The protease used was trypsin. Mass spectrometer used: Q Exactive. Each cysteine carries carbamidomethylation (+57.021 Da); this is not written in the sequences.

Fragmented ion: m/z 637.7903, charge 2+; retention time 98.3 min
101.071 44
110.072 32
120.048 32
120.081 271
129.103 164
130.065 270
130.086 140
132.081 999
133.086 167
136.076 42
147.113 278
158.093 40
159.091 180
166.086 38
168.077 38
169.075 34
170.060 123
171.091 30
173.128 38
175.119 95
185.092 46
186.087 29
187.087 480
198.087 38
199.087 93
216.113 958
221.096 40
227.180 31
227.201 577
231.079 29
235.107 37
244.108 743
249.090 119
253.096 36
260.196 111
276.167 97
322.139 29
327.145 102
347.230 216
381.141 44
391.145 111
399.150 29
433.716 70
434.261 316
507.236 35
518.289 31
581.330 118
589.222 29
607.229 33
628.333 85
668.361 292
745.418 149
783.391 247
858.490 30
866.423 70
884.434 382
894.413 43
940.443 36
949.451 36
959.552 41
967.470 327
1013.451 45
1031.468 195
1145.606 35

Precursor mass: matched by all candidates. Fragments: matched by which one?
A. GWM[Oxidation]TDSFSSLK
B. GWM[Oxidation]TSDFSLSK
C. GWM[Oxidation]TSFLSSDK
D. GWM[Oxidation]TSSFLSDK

A, which is GWM[Oxidation]TDSFSSLK. Matched b and y ions: 11 for A, 9 for B, 7 for C and 7 for D.

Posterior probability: 99%
Fragment annotation: 216.113 = a2, 244.108 = b2, 884.434 = y8, 967.470 = y9-CH4SO, 434.261 = y4, 668.361 = y6, 147.113 = y1, 120.081 = immonium F, 783.391 = y7, 347.230 = y3, 1031.468 = y9, 159.091 = immonium W, 129.103 = y1-H2O, 130.086 = y1-NH3, 249.090 = internal-M[Oxidation]T, 581.330 = y5, 260.196 = y2, 391.145 = b3, 327.145 = b3-CH4SO, 433.716 = y8-H2O(2+), 866.423 = y8-H2O, 1013.451 = y9-H2O, 221.096 = internal-M[Oxidation]T-CO, 235.107 = internal-SF, 507.236 = y9-H2O(2+), 322.139 = internal-SFS, 231.079 = internal-M[Oxidation]T-H2O